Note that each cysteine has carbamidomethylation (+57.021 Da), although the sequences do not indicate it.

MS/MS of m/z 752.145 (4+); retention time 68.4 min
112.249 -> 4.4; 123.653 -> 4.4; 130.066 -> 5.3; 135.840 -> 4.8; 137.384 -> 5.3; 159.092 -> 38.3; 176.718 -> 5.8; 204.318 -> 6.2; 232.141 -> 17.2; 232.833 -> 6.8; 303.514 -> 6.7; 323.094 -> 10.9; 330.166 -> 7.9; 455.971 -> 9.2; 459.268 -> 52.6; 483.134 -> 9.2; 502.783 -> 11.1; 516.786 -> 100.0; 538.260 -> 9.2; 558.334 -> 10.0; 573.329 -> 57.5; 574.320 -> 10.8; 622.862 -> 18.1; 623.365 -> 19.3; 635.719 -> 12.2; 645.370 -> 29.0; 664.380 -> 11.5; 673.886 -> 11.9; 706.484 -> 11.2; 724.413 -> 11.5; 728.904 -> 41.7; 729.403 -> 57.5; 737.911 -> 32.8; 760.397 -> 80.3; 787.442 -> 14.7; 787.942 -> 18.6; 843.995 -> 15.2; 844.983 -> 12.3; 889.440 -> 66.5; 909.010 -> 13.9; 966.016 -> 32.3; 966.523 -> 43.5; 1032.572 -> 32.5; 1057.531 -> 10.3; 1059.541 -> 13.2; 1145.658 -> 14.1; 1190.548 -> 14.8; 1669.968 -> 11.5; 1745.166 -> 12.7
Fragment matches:
232.141  y2+ +GR
459.268  y4+ +NI
558.334  y5+ +V
645.370  y6+ +S
760.397  y7+ +D
889.440  y8+ +E
538.260  y9++ +W
1190.548  y10+ +D
1032.572  b8+
516.786  b8++
1145.658  b9+ +I
573.329  b9++
622.862  b10++ +V
737.911  b12++ +TE
787.442  b13++ +V
966.016  b16++ +LED
664.380  b11-H2O++
728.904  b12-H2O++
330.166  internal VTE
159.092  Imm-W
623.365  b10++ isotope
729.403  b12-H2O++ isotope
787.942  b13++ isotope
966.523  b16++ isotope
Shortlist:
1) HRTYVYVLIVTEVLEDWEDSVNIGR	0.99
PTMs: none | Formula: C136H209N35O42 | Calculated monoisotopic mass: 3004.5294 Da | Source protein: Diphosphoinositol polyphosphate phosphohydrolase 1 (NUDT3, O95989) | Residues: 91-115 | Measured neutral mass: 3004.551 Da

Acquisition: Species sampled: Homo sapiens. The proteins were cleaved with trypsin. Peptide fragmentation: HCD.